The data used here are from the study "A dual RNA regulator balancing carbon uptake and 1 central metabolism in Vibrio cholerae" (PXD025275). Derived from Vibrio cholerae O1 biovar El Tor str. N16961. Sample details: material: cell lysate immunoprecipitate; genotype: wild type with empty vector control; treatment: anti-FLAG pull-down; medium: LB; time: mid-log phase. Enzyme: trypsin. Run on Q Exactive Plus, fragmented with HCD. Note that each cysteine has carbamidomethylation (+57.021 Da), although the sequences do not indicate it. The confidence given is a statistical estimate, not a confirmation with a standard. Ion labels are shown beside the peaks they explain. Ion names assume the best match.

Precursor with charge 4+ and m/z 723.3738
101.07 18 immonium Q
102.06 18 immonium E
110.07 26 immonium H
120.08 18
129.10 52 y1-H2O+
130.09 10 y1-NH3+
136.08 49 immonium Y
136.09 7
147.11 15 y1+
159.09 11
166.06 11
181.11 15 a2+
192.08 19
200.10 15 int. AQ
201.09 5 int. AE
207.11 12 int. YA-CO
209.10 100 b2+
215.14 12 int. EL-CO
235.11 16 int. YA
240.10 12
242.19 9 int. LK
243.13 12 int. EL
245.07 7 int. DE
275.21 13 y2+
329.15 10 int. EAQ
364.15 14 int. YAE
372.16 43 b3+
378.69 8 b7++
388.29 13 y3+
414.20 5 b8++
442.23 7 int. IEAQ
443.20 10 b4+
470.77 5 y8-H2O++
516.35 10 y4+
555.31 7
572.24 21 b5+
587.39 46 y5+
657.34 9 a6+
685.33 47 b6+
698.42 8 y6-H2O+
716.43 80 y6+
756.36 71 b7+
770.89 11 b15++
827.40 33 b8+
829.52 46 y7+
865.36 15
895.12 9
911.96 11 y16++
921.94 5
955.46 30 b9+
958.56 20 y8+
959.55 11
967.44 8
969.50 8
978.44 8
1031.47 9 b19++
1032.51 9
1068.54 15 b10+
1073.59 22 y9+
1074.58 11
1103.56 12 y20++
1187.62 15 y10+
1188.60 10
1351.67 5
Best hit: AHYAELAAQIDKTGAYNDEIEAQLKK
Match confidence: 99%
PTMs: none
Calculated monoisotopic mass: 2889.4509 Da
Error: +5.3 ppm
Explained intensity: 85%
Cleavages seen: 20 of 25
Source protein: ATP synthase subunit alpha (atpA, Q9KNH3)
Residues: 477-502
Organism: Vibrio cholerae
Residues whose order the peaks leave open: A1-H2, D11-A15